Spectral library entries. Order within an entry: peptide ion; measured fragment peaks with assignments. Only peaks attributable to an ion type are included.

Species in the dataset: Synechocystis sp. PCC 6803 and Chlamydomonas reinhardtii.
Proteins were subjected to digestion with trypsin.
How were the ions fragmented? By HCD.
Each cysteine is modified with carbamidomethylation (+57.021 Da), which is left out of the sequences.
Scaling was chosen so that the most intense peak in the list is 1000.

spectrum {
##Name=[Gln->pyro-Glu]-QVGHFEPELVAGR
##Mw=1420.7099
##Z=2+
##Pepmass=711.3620
- 741.422 (int. 1000) "y7"
- 1017.534 (int. 615) "y9"
- 405.187 (int. 505) "b4"
- 377.192 (int. 502) "a4"
- 870.463 (int. 448) "y8"
- 552.256 (int. 269) "b5"
- 681.300 (int. 241) "b6"
- 524.261 (int. 205) "a5"
- 702.355 (int. 148) "precursor-H2O^2+"
- 175.119 (int. 106) "y1"
- 303.177 (int. 93) "y3"
- 852.453 (int. 60) "y8-H2O"
- 515.328 (int. 54) "y5"
- 653.300 (int. 52) "a6"
}
Match probability: 99%

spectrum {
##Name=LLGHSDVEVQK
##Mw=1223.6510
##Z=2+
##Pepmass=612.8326
- 499.749 (int. 1000) "y9^2+"
- 804.409 (int. 992) "y7"
- 851.424 (int. 719) "b8"
- 998.492 (int. 523) "y9"
- 199.180 (int. 478) "a2"
- 471.239 (int. 429) "y8^2+"
- 258.146 (int. 411) "y2-NH3"
- 129.102 (int. 404) "y1-H2O"
- 147.112 (int. 343) "y1"
- 130.086 (int. 336) "y1-NH3"
}
Match probability: 99%

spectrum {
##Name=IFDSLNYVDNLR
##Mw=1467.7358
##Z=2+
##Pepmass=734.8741
- 893.443 (int. 1000) "y7"
- 1208.588 (int. 884) "y10"
- 233.165 (int. 670) "a2"
- 120.081 (int. 581) "imm F"
- 779.402 (int. 423) "y6"
- 616.340 (int. 329) "y5"
- 1093.562 (int. 324) "y9"
- 402.245 (int. 294) "y3"
- 261.160 (int. 275) "b2"
- 1006.528 (int. 263) "y8"
- 876.419 (int. 181) "y7-NH3"
- 136.075 (int. 179) "imm Y"
- 517.270 (int. 171) "y4"
- 1356.653 (int. 168) "y11 M+1"
- 1355.649 (int. 161) "y11"
- 376.185 (int. 152) "b3"
- 445.208 (int. 137) "b4-H2O"
- 315.165 (int. 121) "SLN internal"
}
Match probability: 99%

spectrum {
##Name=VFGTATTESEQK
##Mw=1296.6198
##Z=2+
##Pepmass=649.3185
- 219.149 (int. 1000) "a2"
- 120.081 (int. 899) "imm F"
- 1051.487 (int. 882) "y10"
- 822.379 (int. 385) "y7"
- 893.418 (int. 345) "y8"
- 247.144 (int. 319) "b2"
- 721.333 (int. 231) "y6"
- 491.244 (int. 204) "y4"
- 1033.476 (int. 190) "y10-H2O"
- 1198.556 (int. 141) "y11"
- 994.465 (int. 128) "y9"
- 275.171 (int. 114) "y2"
- 620.286 (int. 107) "y5"
- 488.732 (int. 74) "y9-H2O^2+"
- 147.113 (int. 74) "y1"
- 304.164 (int. 72) "b3"
- 386.202 (int. 70) "y3-H2O"
- 306.144 (int. 68) "FGT internal"
- 258.144 (int. 67) "y2-NH3"
- 288.134 (int. 62) "FGT-H2O internal"
- 517.244 (int. 62) "y10-H2O^2+"
- 129.102 (int. 53) "y1-H2O"
- 205.098 (int. 50) "FG internal"
- 159.076 (int. 44) "GT internal"
- 257.160 (int. 40) "y2-H2O"
- 377.182 (int. 39) "FGTA internal"
- 976.454 (int. 36) "y9-H2O"
- 875.409 (int. 36) "y8-H2O"
- 804.369 (int. 33) "y7-H2O"
- 1180.550 (int. 28) "y11-H2O"
- 130.086 (int. 28) "y1-NH3"
- 173.092 (int. 27) "TA internal"
- 155.081 (int. 27) "TA-H2O internal"
}
Match probability: 99%

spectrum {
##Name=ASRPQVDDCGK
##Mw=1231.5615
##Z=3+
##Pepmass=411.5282
- 581.267 (int. 1000) "y10^2+"
- 594.217 (int. 869) "y5"
- 364.164 (int. 740) "y3"
- 540.286 (int. 659) "b5"
- 479.191 (int. 372) "y4"
- 129.102 (int. 349) "y1-H2O"
}
Match probability: 99%